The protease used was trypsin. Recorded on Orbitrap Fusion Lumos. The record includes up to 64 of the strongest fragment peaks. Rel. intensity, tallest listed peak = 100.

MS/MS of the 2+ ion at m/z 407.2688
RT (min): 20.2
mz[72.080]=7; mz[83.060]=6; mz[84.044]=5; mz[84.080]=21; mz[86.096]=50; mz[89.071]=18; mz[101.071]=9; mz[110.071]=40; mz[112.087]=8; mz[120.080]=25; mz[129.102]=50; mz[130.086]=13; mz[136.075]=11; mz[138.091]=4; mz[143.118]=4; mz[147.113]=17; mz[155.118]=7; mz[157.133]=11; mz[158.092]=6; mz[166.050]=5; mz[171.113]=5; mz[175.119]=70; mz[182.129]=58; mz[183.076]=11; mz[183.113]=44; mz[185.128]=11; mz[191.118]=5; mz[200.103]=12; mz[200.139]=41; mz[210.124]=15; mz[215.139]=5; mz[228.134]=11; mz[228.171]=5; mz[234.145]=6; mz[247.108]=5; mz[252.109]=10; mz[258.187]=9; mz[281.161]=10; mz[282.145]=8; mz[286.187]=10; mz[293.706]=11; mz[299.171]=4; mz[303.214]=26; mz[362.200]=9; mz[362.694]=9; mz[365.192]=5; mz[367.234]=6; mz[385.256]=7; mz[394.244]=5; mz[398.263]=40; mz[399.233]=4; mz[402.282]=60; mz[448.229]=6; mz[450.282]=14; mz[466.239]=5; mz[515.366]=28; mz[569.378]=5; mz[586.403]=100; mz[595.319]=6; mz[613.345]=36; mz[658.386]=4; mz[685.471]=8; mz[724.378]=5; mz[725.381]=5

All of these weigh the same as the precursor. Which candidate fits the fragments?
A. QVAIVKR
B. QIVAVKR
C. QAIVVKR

A: QVAIVKR. The counts of b and y ions that match are 10 for A, 4 for B and 5 for C.

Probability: 99%
Matched peaks: 72.08 [imm(V)], 84.04 [imm(Q-NH3)], 84.08 [imm(K-NH3)], 86.10 [imm(L/I)], 101.07 [a1], 112.09 [imm(R-NH3)], 143.12 [int. VA-CO], 157.13 [int. AI-CO], 158.09 [y1-NH3], 171.11 [int. VA], 175.12 [y1], 185.13 [int. AI], 200.14 [a2], 210.12 [b2-H2O], 228.13 [b2], 228.17 [int. VK], 258.19 [y4²⁺], 281.16 [b3-H2O], 282.15 [b3-NH3], 286.19 [y2-NH3], 293.71 [y5²⁺], 299.17 [b3], 303.21 [y2], 385.26 [y3-NH3], 394.24 [b4-H2O], 398.26 [parent-H2O²⁺], 402.28 [y3], 515.37 [y4], 569.38 [y5-NH3], 586.40 [y5], 685.47 [y6]